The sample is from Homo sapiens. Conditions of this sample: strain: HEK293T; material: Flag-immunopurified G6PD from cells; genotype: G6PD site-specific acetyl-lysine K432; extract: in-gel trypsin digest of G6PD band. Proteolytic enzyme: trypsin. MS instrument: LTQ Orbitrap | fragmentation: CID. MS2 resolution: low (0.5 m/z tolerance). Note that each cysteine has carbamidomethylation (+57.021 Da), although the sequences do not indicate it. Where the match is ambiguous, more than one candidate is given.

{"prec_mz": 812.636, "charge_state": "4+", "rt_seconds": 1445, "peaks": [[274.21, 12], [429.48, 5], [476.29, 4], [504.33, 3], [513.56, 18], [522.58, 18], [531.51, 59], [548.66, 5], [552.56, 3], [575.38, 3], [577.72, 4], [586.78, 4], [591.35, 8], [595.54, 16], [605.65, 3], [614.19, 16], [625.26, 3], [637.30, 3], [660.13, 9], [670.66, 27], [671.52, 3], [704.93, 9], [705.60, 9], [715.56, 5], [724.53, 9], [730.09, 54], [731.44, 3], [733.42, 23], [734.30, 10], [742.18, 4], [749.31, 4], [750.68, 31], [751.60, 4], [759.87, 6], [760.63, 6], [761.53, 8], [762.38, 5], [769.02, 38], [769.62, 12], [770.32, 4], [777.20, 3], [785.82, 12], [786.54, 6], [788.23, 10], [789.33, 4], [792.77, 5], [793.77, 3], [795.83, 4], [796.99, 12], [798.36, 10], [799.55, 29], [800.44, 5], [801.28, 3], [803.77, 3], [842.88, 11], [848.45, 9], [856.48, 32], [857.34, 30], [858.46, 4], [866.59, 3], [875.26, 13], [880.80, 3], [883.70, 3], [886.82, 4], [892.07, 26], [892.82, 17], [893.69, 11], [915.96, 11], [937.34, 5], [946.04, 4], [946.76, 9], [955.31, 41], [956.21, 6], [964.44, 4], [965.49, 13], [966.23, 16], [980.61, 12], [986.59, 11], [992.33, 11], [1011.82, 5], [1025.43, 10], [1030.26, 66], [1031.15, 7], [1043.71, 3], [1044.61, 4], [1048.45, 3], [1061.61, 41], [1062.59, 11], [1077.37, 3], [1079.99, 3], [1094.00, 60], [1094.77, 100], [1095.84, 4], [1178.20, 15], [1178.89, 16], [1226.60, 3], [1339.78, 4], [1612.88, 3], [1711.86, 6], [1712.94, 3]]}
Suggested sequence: DVM[Oxidation]QNHLLQMLCLVAM[Oxidation]EKPASTNSDDVR
Match probability: 50%
Could also be: DVMQNHLLQM[Oxidation]LCLVAM[Oxidation]EKPASTNSDDVR, probability 50%
Positional isomers that this scan does not fully resolve.
Protein match: Glucose-6-phosphate 1-dehydrogenase (G6PD, P11413); Location: 258-285; Species: Homo sapiens
Peak labels (first sequence): 274.21 y2; 504.33 y4; 531.51 y10^2; 591.35 y5; 595.54 y11^2; 614.19 b10^2; 660.13 y12^2; 670.66 b11^2; 730.09 b18^3; 733.42 y13^2; 750.68 b12^2; 769.02 y14^2; 785.82 b20^3; 788.23 y7-18; 856.48 b14^2; 875.26 y16^2 or y8-18; 892.07 b15^2; 955.31 y17^2; 964.44 y9; 965.49 b16^2; 992.33 b26^3; 1025.43 b27^3; 1030.26 b17^2; 1061.61 y10; 1062.59 y10+i; 1094.00 b18^2; 1178.20 b20^2; 1226.60 b10; 1339.78 b11; 1612.88 b13; 1711.86 b14; 1712.94 b14+i